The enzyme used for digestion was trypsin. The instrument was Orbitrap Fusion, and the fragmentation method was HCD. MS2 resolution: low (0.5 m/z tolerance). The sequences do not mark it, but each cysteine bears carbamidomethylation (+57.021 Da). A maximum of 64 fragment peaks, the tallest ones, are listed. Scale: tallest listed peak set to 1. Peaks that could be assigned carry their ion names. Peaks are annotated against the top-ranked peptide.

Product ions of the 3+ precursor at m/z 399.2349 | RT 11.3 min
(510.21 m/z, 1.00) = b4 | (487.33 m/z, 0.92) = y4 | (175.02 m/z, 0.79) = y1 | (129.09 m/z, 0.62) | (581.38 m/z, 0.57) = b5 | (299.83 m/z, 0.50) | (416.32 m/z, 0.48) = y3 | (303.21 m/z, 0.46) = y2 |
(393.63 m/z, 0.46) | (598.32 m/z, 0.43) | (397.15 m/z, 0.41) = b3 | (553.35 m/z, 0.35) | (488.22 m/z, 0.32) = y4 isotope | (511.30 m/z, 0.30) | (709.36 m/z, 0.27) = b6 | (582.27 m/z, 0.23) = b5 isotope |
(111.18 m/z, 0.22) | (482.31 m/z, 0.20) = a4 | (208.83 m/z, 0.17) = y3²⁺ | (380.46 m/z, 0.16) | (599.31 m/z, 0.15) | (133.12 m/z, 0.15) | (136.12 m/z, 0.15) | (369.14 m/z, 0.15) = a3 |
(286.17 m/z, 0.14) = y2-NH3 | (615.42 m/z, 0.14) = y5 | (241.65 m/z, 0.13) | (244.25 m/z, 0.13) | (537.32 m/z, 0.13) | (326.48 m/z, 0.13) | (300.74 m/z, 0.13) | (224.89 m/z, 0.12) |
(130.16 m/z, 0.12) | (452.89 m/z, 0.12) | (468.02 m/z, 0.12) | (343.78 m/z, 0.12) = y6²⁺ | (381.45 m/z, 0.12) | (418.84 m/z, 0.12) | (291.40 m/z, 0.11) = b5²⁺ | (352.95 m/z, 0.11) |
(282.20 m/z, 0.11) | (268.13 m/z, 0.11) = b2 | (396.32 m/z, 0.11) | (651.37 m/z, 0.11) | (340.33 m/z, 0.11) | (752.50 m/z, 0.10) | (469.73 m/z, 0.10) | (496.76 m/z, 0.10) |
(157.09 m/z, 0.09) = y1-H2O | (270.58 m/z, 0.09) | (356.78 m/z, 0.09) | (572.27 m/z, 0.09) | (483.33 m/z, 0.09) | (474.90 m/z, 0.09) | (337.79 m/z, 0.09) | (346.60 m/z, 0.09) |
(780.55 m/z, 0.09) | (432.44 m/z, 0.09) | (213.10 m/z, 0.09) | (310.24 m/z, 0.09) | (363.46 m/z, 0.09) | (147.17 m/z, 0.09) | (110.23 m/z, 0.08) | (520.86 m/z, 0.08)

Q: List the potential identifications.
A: [-17.0265]-QRELAQAIKR 0.99

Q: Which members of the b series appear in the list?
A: b2, b3, b4, b5 and b6.

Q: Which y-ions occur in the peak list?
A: y1, y2, y3, y4, y5 and y6.

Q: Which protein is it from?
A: Small ribosomal subunit protein bS18 (rpsR, A9W8G3), residues 63 to 72.

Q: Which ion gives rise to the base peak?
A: m/z 510.21 is identified as b4, representing the first 4 residues (QREL), charge 1+.